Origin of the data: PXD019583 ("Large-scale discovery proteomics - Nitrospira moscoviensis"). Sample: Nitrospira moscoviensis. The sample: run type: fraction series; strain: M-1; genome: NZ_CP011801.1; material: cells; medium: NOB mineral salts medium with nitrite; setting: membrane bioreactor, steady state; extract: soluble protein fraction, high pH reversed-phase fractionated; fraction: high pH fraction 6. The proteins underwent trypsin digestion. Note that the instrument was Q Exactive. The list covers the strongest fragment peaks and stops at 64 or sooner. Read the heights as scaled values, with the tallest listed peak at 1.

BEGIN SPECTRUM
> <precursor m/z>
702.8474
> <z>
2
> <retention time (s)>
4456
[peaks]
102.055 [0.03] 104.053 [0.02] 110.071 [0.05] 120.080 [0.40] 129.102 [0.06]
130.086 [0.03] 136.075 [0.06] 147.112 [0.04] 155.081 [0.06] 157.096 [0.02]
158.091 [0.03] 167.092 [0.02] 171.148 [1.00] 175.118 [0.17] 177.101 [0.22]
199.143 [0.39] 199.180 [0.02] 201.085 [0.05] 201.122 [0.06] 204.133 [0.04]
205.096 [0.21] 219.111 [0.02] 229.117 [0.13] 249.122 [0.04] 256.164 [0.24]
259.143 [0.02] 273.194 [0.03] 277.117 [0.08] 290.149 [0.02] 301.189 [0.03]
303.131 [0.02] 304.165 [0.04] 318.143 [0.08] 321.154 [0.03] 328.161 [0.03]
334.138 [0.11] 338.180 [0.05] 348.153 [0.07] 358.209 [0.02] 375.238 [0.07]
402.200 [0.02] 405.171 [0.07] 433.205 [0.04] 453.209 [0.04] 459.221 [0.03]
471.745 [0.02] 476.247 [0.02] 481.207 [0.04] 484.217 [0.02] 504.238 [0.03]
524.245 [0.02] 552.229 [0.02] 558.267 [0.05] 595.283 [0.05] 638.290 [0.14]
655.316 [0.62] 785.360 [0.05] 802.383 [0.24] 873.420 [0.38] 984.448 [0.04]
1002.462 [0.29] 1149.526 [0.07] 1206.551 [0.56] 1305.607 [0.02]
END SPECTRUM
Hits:
#1 VVGFEAFPGYYR: almost certain, 99%
Mods: none
Chemical formula: C69H93N15O17
Calculated mass: 1403.6874 Da
Precursor error: -5.1 ppm
Intensity explained: 87%
Bond coverage: 10 of 11
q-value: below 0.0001
Protein: Putative SAM-dependent methyltransferase (NITMOv2_3497, A0A0K2GGA7)
Taxon: Nitrospira moscoviensis
Precursor neutral mass: 1403.680 Da
Interpreted peaks: 175.12: y1; 338.18: y2; 558.27: y4; 655.32: y5; 802.38: y6; 873.42: y7; 1002.46: y8; 1149.53: y9; 1206.55: y10; 1305.61: y11; 199.14: b2; 256.16: b3; 158.09: y1-NH3; 321.15: y2-NH3; 484.22: y3-NH3; 638.29: y5-NH3; 785.36: y6-NH3; 984.45: y8-H2O; 171.15: a2; 129.10: internal-VG-CO; 155.08: internal-PG; 157.10: internal-VG; 177.10: internal-GF-CO; 201.09: internal-EA; 205.10: internal-GF; 219.11: internal-AF; 249.12: internal-FE-CO; 277.12: internal-FE; 304.17: internal-VGF; 318.14: internal-PGY; 334.14: internal-GFE; 348.15: internal-FEA; 405.17: internal-GFEA; 433.21: internal-VGFE; 481.21: internal-PGYY; 102.06: immonium E; 120.08: immonium F; 136.08: immonium Y